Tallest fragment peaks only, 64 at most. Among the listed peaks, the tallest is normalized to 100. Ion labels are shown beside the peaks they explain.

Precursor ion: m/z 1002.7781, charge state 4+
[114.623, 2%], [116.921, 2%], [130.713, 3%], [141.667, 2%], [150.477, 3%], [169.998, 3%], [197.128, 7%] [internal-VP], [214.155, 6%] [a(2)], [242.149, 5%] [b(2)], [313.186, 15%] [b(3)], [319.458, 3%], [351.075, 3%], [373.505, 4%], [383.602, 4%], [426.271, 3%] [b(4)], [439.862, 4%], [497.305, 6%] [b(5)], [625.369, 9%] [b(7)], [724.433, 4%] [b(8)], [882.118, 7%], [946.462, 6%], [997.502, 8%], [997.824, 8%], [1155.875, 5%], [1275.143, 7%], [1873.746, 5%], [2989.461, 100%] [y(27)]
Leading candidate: (+57.02)-AIAIAAGVPVVPGTDAPITSLHEAHEFSNTYGFPIIFK [0.40]

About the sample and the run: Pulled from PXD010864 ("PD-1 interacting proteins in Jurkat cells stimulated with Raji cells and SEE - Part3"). The sample was taken from Homo sapiens. The digesting enzyme was trypsin. The instrument was Orbitrap Fusion Lumos. Fragments with a clear isotope pattern were recalculated as singly charged ions.